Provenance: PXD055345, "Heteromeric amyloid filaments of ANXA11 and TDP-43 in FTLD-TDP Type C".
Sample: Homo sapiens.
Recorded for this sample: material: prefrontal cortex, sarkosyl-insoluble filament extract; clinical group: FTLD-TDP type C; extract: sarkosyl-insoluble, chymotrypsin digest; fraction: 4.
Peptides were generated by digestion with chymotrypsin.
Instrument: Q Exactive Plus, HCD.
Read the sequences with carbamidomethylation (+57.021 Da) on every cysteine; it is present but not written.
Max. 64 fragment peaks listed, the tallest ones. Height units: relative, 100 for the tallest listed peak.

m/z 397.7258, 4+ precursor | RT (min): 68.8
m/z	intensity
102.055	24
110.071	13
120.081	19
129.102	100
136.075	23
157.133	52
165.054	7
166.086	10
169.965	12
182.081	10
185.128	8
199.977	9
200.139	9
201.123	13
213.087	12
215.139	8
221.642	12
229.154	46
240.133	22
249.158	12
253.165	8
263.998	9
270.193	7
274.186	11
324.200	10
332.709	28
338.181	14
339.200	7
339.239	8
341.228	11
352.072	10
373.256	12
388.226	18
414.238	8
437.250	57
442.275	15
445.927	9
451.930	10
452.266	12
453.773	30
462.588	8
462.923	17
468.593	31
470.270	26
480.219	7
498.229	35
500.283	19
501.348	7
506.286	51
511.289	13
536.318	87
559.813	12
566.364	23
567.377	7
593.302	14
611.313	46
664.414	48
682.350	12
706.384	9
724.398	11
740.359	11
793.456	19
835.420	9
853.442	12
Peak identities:
m/z 536.318: y4
m/z 437.250: y3
m/z 157.133: a2
m/z 506.286: y12^3
m/z 664.414: y5
m/z 498.229: int(REPD)
m/z 468.593: y11^3
m/z 453.773: y7^2
m/z 332.709: y5^2
m/z 470.270: b4
m/z 102.055: imm(E)
m/z 136.075: imm(Y)
m/z 793.456: y6
m/z 388.226: y6-18^2
m/z 442.275: a4
m/z 338.181: y2
m/z 511.289: y8^2
m/z 682.350: b6
m/z 452.266: b4-18
m/z 559.813: y9^2
m/z 213.087: int(PD)
m/z 341.228: b3
m/z 324.200: b3-17
m/z 182.081: y1
m/z 185.128: b2
m/z 270.193: int(LR)
Top hit: ALREPDLEKVVRY 99%
Modifications: none | Chemical formula: C71H118N20O21 | Mass error: -2.5 ppm | Explained intensity: 53% | Backbone bonds with an ion: 12 of 12 | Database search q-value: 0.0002 | Observed mass: 1586.874 Da